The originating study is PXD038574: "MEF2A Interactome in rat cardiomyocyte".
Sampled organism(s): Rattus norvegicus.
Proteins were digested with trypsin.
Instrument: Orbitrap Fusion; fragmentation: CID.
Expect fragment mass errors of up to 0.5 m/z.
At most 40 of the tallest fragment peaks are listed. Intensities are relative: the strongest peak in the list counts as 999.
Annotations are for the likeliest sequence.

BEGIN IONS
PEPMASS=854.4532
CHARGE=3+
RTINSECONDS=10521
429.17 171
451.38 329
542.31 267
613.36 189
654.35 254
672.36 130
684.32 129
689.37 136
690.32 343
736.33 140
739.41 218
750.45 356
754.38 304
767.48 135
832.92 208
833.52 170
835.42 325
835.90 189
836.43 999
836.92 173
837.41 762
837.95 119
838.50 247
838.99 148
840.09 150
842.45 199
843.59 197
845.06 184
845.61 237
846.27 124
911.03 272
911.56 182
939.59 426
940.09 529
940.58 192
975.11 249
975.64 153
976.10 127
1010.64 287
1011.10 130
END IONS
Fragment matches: {"429.17": "b4", "451.38": "y1", "542.31": "b5", "613.36": "b6", "684.32": "b7", "767.48": "y11++", "832.92": "y12++", "911.03": "y14++", "939.59": "y15++", "975.11": "y16++", "1010.64": "y17++"}
Match: [+42.0106]-AEEGIAAGGVMDVNTALQEVLK[+304.2054], 0.90
Modified residues: acetylation on the N-terminus and an iTRAQ 8-plex tag on K22; Matched intensity: 26%; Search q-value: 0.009; Observed mass: 2560.338 Da